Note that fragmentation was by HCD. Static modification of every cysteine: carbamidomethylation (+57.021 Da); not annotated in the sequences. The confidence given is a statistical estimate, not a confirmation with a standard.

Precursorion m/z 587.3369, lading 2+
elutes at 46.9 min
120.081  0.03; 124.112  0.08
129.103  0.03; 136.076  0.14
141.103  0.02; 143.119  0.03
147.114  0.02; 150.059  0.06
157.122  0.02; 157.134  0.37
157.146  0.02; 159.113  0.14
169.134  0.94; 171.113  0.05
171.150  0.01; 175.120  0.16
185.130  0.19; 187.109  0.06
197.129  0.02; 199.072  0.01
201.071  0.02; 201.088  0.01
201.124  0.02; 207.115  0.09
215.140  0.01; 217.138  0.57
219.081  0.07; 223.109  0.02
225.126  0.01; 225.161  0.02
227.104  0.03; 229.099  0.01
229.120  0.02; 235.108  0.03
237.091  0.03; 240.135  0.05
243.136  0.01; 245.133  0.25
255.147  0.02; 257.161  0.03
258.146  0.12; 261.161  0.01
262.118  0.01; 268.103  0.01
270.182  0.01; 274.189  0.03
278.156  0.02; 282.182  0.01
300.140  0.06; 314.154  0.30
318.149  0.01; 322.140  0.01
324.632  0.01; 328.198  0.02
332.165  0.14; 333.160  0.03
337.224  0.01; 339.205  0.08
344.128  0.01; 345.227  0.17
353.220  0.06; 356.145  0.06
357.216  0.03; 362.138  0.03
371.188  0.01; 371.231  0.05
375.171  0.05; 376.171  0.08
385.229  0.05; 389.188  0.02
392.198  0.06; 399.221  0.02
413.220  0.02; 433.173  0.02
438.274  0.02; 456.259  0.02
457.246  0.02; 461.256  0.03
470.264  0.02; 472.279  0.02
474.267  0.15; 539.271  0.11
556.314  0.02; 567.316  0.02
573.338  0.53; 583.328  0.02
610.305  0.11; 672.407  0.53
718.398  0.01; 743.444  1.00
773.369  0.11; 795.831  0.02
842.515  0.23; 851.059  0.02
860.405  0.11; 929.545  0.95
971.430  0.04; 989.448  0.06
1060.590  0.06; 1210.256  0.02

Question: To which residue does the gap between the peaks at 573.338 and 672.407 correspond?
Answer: The spacing of 99.069 matches valine (V), whose residue mass is 99.068.

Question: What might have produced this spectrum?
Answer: LMSVAVVEAVR
Estimated probability: 0.99

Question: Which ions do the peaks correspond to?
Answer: 143.119 -> int(VA-CO) | 159.113 -> int(SV-CO) | 171.113 -> int(VA) | 175.120 -> y1 | 187.109 -> int(SV) | 201.071 -> int(MS-H2O) | 201.088 -> int(EA) | 201.124 -> int(VE-CO) | 217.138 -> a2 | 219.081 -> int(MS) | 229.120 -> int(VE) | 240.135 -> int(SVA-H2O) | 245.133 -> b2 | 257.161 -> y2-NH3 | 258.146 -> int(SVA) | 270.182 -> int(VAV) | 274.189 -> y2 | 300.140 -> int(MSV-H2O) | 314.154 -> b3-H2O | 318.149 -> int(MSV) | 328.198 -> y3-NH3 | 332.165 -> b3 | 345.227 -> y3 | 357.216 -> int(SVAV) | 389.188 -> int(MSVA) | 413.220 -> b4-H2O | 456.259 -> y4-H2O | 457.246 -> y4-NH3 | 474.267 -> y4 | 556.314 -> y5-NH3 | 573.338 -> y5 | 583.328 -> b6-H2O | 672.407 -> y6 | 743.444 -> y7 | 842.515 -> y8 | 929.545 -> y9 | 1060.590 -> y10

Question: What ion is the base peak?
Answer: The m/z 743.444 peak is y7, meaning the last 7 residues (AVVEAVR), charge 1+.

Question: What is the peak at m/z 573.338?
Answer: The ion y5 gives the peak at m/z 573.338; it corresponds to the last 5 residues (VEAVR), charge 1+.

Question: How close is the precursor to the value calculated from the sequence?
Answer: That is an error of +0.4 ppm, since the calculated m/z is 587.3366.